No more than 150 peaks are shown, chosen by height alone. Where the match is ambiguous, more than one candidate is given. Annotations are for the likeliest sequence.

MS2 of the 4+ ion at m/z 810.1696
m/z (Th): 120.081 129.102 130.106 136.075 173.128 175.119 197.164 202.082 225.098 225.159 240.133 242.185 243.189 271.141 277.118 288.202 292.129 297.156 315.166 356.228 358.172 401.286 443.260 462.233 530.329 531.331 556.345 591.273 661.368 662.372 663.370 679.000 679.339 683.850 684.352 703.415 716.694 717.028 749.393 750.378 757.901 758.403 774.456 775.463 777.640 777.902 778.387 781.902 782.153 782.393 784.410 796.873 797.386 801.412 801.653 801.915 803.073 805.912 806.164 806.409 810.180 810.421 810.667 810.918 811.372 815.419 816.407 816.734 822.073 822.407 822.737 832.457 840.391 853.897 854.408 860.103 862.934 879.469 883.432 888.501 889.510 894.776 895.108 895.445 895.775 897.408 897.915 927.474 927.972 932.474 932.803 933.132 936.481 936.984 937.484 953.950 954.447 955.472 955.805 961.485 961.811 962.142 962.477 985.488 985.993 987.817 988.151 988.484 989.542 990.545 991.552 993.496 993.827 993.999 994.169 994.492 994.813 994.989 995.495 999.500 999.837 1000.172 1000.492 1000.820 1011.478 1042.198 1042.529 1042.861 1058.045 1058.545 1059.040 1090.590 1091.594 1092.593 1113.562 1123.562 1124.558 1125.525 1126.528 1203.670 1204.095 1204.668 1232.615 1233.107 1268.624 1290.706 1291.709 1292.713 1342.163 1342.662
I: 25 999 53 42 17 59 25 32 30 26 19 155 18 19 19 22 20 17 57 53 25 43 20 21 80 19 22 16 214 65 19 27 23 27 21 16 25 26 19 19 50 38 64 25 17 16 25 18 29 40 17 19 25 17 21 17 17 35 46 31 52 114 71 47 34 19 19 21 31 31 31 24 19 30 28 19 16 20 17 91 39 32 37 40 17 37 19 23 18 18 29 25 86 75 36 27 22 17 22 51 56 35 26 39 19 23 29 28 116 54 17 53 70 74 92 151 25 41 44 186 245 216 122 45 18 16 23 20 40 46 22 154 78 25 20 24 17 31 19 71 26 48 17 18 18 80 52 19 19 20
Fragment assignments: y_1 +R (175.12), y_2 +L (288.20), y_3 +I (401.29), y_4 +E (530.33), y_5 +M (661.37), y_6 +I (774.46), y_7 +N (888.50), y_8 +T (989.54), y_9 +T (1090.59), y_10 +L (1203.67), y_11 +S (1290.71), y_13^2+ +SH (757.90), y_14^2+ +D (815.42), y_15^2+ +K (879.47), y_16^2+ +N (936.48), y_17^2+ +N[Deamidated] (994.00), y_18^2+ +K (1058.05), y_22^3+ (894.78), y_23^3+ +L (932.47), y_24^3+ +S (961.49), y_25^3+ +N (999.50), y_26^3+ +K (1042.20), y_26^4+ (781.90), b_2 +LK (242.19), b_3 +N (356.23), b_4 +S (443.26), b_5 +L (556.35), b_6 +F (703.42), b_7 +E (832.46), b_9 +YQ (1123.56), b_11^2+ +KN[Deamidated] (683.85), b_17^3+ (679.00), b_18^3+ +L (716.69), b_19^3+ +T (750.38), b_21^2+ +TN (1232.62), b_21^3+ (822.07), y_13-17^2+ (749.39), y_16-18^2+ (927.47), y_17-17^2+ (985.49), y_19-17^2+ (1113.56), b_2-17 (225.16), precursor-17^4+ (805.91), internal-NS (202.08), internal-SH (225.10), internal-FE (277.12), internal-YQ (292.13), internal-NSL-18 (297.16), internal-NSL (315.17), internal-KN[Deamidated]N (358.17), internal-NSLF (462.23), F immonium (120.08), Y immonium (136.08), b_2 M+1 (243.19), y_4 M+1 (531.33), y_5 M+1 (662.37), y_5 M+2 (663.37), b_17^3+ M+1 (679.34), b_11^2+ M+1 (684.35), b_18^3+ M+1 (717.03), y_13^2+ M+1 (758.40), y_6 M+1 (775.46), y_26^4+ M+1 (782.15), precursor-17^4+ M+1 (806.16), precursor-17^4+ M+2 (806.41), b_21^3+ M+1 (822.41), b_21^3+ M+2 (822.74), y_7 M+1 (889.51), y_22^3+ M+1 (895.11), y_22^3+ M+2 (895.45), y_22^3+ M+3 (895.78), y_16-18^2+ M+1 (927.97), y_23^3+ M+1 (932.80), y_23^3+ M+2 (933.13), y_16^2+ M+1 (936.98), y_16^2+ M+2 (937.48), y_24^3+ M+1 (961.81), y_24^3+ M+2 (962.14), y_24^3+ M+3 (962.48), y_17-17^2+ M+1 (985.99), y_8 M+1 (990.55), y_8 M+2 (991.55), y_17^2+ M+1 (994.49), y_17^2+ M+2 (994.99), y_17^2+ M+3 (995.50), y_25^3+ M+1 (999.84), y_25^3+ M+2 (1000.17), y_26^3+ M+1 (1042.53), y_26^3+ M+2 (1042.86), y_18^2+ M+1 (1058.55), y_18^2+ M+2 (1059.04), y_9 M+1 (1091.59), y_9 M+2 (1092.59), b_9 M+1 (1124.56), y_10 M+1 (1204.67), b_21^2+ M+1 (1233.11), y_11 M+1 (1291.71), y_11 M+2 (1292.71)
Top candidate: LKNSLFEYQKN[Deamidated]NKDSHSLTTNIMEILR, 95%
Formula: C141H229N39O46S
Theoretical neutral mass: 3236.6500 Da
Share of listed intensity explained: 63%
Source protein: Fibrinogen alpha chain (FGA, P02671)
Protein's organism: Homo sapiens

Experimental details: The sample was prepared from Homo sapiens. Recorded for this sample: material: ejaculated spermatozoa. Digestion was done with trypsin. Method used for fragmentation: HCD.